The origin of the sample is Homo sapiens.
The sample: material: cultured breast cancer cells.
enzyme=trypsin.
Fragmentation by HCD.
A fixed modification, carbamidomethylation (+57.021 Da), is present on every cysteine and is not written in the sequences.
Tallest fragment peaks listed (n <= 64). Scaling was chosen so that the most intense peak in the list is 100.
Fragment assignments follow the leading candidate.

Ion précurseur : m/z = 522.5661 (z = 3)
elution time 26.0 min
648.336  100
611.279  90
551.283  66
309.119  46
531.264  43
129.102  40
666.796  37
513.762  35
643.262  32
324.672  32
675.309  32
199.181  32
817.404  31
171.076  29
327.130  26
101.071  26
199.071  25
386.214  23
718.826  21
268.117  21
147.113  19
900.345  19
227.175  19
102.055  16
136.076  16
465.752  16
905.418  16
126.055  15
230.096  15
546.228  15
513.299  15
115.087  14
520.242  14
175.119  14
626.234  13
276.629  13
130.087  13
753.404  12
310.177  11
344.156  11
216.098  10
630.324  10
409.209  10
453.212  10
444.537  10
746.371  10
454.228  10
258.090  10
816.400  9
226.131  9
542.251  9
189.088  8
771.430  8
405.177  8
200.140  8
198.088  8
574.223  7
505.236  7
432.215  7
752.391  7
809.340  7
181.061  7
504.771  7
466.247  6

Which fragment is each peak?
[(147.113, "y1"), (310.177, "y2"), (454.228, "y4"), (551.283, "y5"), (648.336, "y6"), (324.672, "y6^2+"), (905.418, "y8"), (453.212, "y8^2+"), (531.264, "y9^2+"), (611.279, "y10^2+"), (675.309, "y11^2+"), (718.826, "y12^2+"), (129.102, "y1-H2O"), (130.087, "y1-NH3"), (630.324, "y6-H2O"), (666.796, "y11-NH3^2+"), (199.071, "b2-H2O"), (327.130, "b3-H2O"), (643.262, "b5-H2O"), (900.345, "b7-H2O"), (102.055, "a1"), (189.088, "a2"), (198.088, "int. SQ-H2O"), (216.098, "int. SQ"), (230.096, "int. PC-CO"), (258.090, "int. PC"), (405.177, "int. PGSY"), (542.251, "int. QCRP"), (574.223, "int. CRPC"), (101.071, "immonium Q"), (136.076, "immonium Y")]

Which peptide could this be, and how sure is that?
{"ESQCRPCPPGSYK": "99%"}

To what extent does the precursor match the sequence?
The expected m/z is 522.5660, making the error +0.1 ppm.